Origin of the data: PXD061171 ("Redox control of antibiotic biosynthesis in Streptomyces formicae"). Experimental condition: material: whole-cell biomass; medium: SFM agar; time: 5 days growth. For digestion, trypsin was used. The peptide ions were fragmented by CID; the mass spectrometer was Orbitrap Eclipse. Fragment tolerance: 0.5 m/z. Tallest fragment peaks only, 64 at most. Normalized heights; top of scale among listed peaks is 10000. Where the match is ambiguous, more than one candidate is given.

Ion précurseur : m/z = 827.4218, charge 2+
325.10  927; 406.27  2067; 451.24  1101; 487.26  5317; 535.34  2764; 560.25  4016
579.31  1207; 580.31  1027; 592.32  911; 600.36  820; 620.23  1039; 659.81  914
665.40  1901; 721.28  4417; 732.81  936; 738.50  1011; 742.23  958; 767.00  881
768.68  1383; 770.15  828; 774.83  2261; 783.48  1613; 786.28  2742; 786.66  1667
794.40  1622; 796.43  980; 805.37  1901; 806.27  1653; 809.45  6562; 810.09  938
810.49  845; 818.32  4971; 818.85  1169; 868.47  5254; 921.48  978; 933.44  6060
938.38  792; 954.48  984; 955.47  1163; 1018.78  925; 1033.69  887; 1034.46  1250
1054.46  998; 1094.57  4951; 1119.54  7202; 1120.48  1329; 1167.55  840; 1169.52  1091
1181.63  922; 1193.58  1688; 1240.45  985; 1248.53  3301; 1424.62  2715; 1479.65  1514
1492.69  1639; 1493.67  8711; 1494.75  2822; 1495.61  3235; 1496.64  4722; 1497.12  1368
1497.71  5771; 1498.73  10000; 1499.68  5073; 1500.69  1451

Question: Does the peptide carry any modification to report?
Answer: Yes, it carries a TMTpro tag on the N-terminus.

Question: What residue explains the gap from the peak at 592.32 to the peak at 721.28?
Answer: The two peaks differ by 128.96; this matches glutamate (E), residue mass 129.04.

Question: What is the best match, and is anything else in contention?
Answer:
  [TMTpro]-TEGEFPEVQASR [99%]

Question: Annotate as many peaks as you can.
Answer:
406.27 → b1+
535.34 → b2+
560.25 → y5+
592.32 → b3+
721.28 → b4+
786.28 → y7+
818.32 → p-H2O++
868.47 → b5+
933.44 → y8+
1094.57 → b7+
1119.54 → y10+
1120.48 → y10+ isotope
1193.58 → b8+
1248.53 → y11+
1479.65 → b11+

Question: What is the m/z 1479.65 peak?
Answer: At m/z 1479.65: b11+, corresponding to the first 11 residues (TEGEFPEVQAS), charge 1+.

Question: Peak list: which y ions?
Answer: y5, y7, y8, y10 and y11.

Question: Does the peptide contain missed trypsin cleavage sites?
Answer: Zero missed sites.

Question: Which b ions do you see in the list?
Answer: b1, b2, b3, b4, b5, b7, b8 and b11.